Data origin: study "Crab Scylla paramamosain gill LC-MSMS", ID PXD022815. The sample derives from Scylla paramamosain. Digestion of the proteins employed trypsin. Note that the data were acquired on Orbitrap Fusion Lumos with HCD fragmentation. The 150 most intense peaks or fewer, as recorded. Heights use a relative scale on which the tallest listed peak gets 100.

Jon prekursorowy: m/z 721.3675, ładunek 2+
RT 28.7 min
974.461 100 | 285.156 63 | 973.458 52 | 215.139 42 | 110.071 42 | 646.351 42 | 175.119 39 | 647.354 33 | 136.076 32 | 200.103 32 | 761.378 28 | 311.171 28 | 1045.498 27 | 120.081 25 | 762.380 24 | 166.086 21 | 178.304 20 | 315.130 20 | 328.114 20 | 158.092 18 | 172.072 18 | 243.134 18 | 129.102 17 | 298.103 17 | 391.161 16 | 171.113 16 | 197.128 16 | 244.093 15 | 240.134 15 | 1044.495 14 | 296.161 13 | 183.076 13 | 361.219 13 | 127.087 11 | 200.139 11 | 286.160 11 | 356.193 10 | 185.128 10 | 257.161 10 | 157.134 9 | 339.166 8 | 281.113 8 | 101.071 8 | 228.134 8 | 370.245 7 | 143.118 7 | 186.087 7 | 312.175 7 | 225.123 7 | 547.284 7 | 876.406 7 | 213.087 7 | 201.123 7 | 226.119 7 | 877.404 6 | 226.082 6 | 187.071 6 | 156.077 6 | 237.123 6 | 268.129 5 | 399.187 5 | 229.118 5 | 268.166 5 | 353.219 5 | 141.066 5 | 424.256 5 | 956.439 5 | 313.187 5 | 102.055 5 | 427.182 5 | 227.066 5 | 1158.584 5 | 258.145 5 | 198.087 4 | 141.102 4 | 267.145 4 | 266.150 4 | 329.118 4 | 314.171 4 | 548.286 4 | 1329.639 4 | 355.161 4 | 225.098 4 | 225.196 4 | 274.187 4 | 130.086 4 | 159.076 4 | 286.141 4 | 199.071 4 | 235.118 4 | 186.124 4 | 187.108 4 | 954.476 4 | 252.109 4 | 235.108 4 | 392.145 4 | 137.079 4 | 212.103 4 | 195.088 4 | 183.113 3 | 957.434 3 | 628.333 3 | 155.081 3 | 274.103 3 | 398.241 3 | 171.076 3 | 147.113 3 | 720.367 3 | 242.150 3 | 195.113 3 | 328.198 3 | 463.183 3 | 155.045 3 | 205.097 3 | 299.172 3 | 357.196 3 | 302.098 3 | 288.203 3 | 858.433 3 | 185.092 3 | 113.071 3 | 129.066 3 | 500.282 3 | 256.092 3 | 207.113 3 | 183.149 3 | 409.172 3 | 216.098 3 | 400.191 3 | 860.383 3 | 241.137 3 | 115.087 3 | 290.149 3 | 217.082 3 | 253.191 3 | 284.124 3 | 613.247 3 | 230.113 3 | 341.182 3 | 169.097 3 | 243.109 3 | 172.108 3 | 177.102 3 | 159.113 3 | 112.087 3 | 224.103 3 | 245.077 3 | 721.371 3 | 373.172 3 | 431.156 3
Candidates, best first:
- IGNLAPDDVGESVR: near certain
Mods: none
Calculated monoisotopic mass: 1440.7209 Da
Precursor error: -0.3 ppm
Explained intensity: 35%
Source protein: Sulfite oxidase (O3P69_018271, A0AAW0TIW0)
Taxon: Scylla paramamosain
Precursor neutral mass: 1440.720 Da
Order taken from the database: I1-G2, G10-E11
Ions assigned:
285.156 → b3
973.458 → y9
646.351 → y6
175.119 → y1
647.354 → y6 M+1
761.378 → y7
762.380 → y7 M+1
328.114 → int(PDD)
158.092 → y1-NH3
171.113 → b2
1044.495 → y10
361.219 → y3
286.160 → b3 M+1
356.193 → int(GNLA)
257.161 → a3
370.245 → a4
143.118 → a2
547.284 → y5
876.406 → y8
877.404 → y8 M+1
268.129 → b3-NH3
956.439 → y9-NH3
102.055 → imm. E
427.182 → int(PDDV)
267.145 → b3-H2O
329.118 → int(PDD) M+1
548.286 → y5 M+1
274.187 → y2
286.141 → int(VGE)
957.434 → y9-NH3 M+1
274.103 → int(GES)
398.241 → b4
299.172 → int(NLA)
357.196 → int(GNLA) M+1
256.092 → int(GES-H2O)
284.124 → int(APD)
613.247 → int(PDDVGE)
112.087 → imm. R-NH3
721.371 → precursor²⁺
373.172 → int(VGES)